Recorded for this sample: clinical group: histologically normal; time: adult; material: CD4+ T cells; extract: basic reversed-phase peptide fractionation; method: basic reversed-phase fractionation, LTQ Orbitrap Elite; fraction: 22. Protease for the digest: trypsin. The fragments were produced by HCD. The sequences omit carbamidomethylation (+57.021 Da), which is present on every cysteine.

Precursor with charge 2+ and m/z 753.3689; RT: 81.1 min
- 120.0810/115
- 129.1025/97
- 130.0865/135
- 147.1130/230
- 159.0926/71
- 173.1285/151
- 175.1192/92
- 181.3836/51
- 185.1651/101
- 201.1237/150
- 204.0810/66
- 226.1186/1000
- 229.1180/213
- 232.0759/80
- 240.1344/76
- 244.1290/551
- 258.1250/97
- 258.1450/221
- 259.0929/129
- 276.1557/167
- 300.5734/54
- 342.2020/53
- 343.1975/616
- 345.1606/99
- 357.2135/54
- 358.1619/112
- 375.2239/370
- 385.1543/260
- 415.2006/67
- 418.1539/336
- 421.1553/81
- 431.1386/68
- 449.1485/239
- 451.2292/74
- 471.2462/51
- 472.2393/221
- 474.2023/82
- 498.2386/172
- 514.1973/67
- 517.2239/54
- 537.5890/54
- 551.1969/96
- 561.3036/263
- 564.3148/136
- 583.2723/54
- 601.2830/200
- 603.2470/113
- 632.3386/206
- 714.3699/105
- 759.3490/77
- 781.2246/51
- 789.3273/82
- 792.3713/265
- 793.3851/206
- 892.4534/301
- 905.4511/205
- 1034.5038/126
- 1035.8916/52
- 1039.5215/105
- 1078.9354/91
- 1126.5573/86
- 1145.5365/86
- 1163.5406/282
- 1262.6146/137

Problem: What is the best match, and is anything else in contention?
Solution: (carb)-SIVEELCAWVEK, 0.99

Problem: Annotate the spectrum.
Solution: 147.1130 y1+, 276.1557 y2+, 375.2239 y3+, 561.3036 y4+, 632.3386 y5+, 792.3713 y6+, 905.4511 y7+, 1034.5038 y8+, 1163.5406 y9+, 1262.6146 y10+, 244.1290 b2+, 343.1975 b3+, 472.2393 b4+, 601.2830 b5+, 714.3699 b6+, 129.1025 y1-H2O+, 130.0865 y1-NH3+, 258.1450 y2-H2O+, 357.2135 y3-H2O+, 1145.5365 y9-H2O+, 226.1186 b2-H2O+, 583.2723 b5-H2O+, 201.1237 internal VE-CO, 204.0810 internal CA-CO, 229.1180 internal VE, 232.0759 internal CA, 258.1250 internal AW, 259.0929 internal EE, 342.2020 internal IVE, 345.1606 internal LCA, 358.1619 internal VEE, 415.2006 internal WVE, 418.1539 internal CAW, 471.2462 internal IVEE, 474.2023 internal ELCA, 517.2239 internal CAWV, 159.0926 immonium W

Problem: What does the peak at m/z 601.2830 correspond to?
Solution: Ion: b5+. m/z: 601.2830. Corresponds to the first 5 residues (SIVEE), charge 1+.

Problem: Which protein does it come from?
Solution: E3 ubiquitin-protein ligase RNF213 (RNF213, Q63HN8), residues 3186 to 3197.

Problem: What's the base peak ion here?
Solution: At m/z 226.1186: b2-H2O+, corresponding to the first 2 residues (SI), charge 1+ after loss of water.

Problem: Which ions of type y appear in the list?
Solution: y1, y2, y3, y4, y5, y6, y7, y8, y9 and y10.